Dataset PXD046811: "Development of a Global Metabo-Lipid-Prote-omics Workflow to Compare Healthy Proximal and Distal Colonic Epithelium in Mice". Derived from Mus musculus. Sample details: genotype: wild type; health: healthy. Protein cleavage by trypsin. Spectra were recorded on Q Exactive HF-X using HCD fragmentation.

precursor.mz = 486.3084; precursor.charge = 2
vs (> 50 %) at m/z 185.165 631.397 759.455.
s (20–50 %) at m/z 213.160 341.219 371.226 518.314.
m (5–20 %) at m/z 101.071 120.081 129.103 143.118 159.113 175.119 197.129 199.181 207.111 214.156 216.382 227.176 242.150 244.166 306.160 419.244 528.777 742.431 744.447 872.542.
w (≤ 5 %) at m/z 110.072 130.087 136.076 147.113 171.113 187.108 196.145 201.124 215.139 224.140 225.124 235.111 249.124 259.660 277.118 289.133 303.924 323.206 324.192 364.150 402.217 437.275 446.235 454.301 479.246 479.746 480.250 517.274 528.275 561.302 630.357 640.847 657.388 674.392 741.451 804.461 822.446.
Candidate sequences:
* VIQIVLMR: 0.99
Theoretical neutral mass: 970.5998 Da
Precursor error: +2.6 ppm
Order taken from the database: none
What each peak is: Q immonium (101.071), y1 (175.119), a2 (185.165), b2 (213.160), IQ-CO internal (214.156), IQ internal (242.150), y4(2+) (259.660), y2-NH3 (289.133), y2 (306.160), b3-H2O (323.206), b3-NH3 (324.192), b3 (341.219), y3-NH3 (402.217), y3 (419.244), b4-NH3 (437.275), b4 (454.301), y4 (518.314), y5 (631.397), y6-NH3 (742.431), y6 (759.455), y7 (872.542)